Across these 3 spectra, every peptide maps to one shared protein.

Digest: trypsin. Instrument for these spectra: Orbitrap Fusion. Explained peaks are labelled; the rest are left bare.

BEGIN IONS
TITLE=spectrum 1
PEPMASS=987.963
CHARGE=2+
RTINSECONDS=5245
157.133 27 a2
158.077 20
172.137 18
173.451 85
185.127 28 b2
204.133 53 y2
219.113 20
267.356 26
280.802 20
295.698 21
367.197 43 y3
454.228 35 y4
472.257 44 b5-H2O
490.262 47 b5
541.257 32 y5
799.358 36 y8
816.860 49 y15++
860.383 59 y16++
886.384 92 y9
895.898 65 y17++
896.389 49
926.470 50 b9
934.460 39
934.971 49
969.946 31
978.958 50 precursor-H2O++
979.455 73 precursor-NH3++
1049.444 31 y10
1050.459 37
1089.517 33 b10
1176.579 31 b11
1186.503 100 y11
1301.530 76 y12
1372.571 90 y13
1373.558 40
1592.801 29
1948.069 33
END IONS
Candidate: AIASFLADHYSGSNSSYGK
Conf.: 0.99

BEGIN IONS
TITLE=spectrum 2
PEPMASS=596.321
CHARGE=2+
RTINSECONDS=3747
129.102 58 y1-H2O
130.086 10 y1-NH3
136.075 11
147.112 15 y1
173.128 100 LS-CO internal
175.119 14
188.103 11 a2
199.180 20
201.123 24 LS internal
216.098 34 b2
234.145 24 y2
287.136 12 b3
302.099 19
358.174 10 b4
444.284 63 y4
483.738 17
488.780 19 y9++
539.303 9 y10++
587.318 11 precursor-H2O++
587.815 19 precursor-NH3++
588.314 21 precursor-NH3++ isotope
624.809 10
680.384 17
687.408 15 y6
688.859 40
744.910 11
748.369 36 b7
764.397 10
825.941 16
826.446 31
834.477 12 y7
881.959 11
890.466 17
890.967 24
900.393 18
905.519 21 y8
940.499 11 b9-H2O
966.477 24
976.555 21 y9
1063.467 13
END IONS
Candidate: NTAAFKDPLSK
Conf.: 0.99

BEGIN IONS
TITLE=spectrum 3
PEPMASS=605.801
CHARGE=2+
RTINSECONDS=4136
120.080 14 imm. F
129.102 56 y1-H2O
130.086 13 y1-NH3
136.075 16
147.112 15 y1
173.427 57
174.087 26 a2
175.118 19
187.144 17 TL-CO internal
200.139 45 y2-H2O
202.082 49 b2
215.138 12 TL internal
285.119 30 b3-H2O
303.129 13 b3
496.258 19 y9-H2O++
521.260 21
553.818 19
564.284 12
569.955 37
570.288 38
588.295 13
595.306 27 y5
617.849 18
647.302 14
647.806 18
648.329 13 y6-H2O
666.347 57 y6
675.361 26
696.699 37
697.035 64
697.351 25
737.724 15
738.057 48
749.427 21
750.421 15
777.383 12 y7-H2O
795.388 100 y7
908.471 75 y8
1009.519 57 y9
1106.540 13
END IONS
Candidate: NSTLEATEFAK
Conf.: 0.99

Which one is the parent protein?
Tat pathway signal protein (ABID13_002806, A0AA41FEE0, Enterocloster citroniae).

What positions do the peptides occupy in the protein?
NTAAFKDPLSK (158-168), AIASFLADHYSGSNSSYGK (280-298), NSTLEATEFAK (540-550).

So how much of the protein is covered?
They cover 41 of 572 residues (7%).